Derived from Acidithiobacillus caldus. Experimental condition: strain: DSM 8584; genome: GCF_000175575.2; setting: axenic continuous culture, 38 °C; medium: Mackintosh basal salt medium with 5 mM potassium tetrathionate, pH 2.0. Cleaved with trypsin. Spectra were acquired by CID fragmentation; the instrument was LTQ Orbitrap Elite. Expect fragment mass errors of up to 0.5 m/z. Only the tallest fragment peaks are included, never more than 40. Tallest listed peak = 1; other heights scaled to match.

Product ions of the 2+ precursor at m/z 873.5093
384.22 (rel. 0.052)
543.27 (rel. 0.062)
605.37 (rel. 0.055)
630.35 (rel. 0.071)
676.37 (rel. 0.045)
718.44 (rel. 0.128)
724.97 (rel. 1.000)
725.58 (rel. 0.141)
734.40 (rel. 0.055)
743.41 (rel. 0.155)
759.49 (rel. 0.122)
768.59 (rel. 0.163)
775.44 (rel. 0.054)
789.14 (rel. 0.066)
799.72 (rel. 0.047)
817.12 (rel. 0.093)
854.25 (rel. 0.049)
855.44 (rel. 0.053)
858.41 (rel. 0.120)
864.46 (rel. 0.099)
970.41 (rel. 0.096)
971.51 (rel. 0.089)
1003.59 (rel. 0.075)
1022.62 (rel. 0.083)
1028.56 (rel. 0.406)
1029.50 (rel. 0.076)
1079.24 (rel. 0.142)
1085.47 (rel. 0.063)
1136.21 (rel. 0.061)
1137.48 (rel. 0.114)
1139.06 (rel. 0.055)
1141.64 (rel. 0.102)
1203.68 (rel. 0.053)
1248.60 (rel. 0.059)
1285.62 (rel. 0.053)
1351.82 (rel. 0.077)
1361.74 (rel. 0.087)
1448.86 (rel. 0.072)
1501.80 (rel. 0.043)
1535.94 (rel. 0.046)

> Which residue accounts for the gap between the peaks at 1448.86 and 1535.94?
Observed 87.08, residue mass 87.03, matched to serine (S).

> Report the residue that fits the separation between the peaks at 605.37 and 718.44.
The separation is 113.07, consistent with leucine or isoleucine (L/I) at residue mass 113.08.

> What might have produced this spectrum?
LPSPPLLGLDISPEAVK, confident, 99%

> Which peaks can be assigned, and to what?
y5 543.27, y6 630.35, y7 743.41, y8 858.41, y9 971.51, y10 1028.56, y11 1141.64, y13 1351.82, y13++ 676.37, y14 1448.86, y14++ 724.97, y15 1535.94, y15++ 768.59, y16++ 817.12, b6 605.37, b7 718.44, b8 775.44, b10 1003.59, b12 1203.68, y15-H2O++ 759.49, precursor-H2O++ 864.46, y10 isotope 1029.50

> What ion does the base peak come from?
At m/z 724.97 the ion is y14++, which denotes the last 14 residues (PPLLGLDISPEAVK), charge 2+.

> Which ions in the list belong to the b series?
b6, b7, b8, b10 and b12.

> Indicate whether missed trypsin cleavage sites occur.
None present.

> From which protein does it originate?
Pilus assembly protein PilM (BAE27_14540, A0A1E7YUP9), residues 4 to 20.